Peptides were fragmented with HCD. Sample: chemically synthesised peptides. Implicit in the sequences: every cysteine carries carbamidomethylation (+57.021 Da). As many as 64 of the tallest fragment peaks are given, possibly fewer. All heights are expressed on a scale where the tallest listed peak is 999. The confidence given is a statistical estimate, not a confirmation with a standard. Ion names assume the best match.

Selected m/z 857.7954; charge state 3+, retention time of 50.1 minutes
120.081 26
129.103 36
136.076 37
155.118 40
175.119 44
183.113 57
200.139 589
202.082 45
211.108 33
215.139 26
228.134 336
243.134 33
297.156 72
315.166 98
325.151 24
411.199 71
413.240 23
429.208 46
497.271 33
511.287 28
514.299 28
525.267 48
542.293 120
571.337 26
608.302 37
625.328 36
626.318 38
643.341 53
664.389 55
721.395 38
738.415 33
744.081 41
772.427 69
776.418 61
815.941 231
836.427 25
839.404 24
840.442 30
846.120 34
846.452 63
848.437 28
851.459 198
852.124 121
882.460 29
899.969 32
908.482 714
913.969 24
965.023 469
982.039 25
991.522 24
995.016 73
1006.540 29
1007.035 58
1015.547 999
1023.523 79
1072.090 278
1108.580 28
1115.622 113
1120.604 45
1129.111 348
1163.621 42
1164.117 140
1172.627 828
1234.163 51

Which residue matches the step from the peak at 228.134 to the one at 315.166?
Gap: 87.032 | Match: serine (S) | Residue mass: 87.032

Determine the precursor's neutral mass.
2570.364 Da [(m/z − 1.00728) × 3].

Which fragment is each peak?
y1+ 175.119 | y10++ 571.337 | y12++ 664.389 | y14++ 772.427 | y15++ 815.941 | y16++ 851.459 | y17++ 908.482 | y18++ 965.023 | y19++ 1015.547 | y20++ 1072.090 | y21++ 1129.111 | y22++ 1172.627 | b2+ 228.134 | b3+ 315.166 | b4+ 429.208 | b5+ 542.293 | b6+ 643.341 | y17-NH3++ 899.969 | y19-H2O++ 1006.540 | y19-NH3++ 1007.035 | y21-NH3++ 1120.604 | y22-H2O++ 1163.621 | y22-NH3++ 1164.117 | b2-NH3+ 211.108 | b3-H2O+ 297.156 | b4-H2O+ 411.199 | b5-NH3+ 525.267 | b6-H2O+ 625.328 | b6-NH3+ 626.318 | b7-H2O+ 738.415 | a2+ 200.139 | a5+ 514.299 | precursor-NH3+++ 852.124 | int(SN) 202.082 | int(LT) 215.139

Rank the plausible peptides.
NLSNLTINASSESVSPLSEALLRR (0.99)

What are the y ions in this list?
y1, y10, y12, y14, y15, y16, y17, y18, y19, y20, y21 and y22.

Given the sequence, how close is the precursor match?
Using the theoretical m/z of 857.7961, one obtains an error of -0.8 ppm.

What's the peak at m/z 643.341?
The peak at m/z 643.341 is b6+: the first 6 residues (NLSNLT), charge 1+.

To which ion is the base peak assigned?
The peak at m/z 1015.547 belongs to y19++, i.e. the last 19 residues (TINASSESVSPLSEALLRR), charge 2+.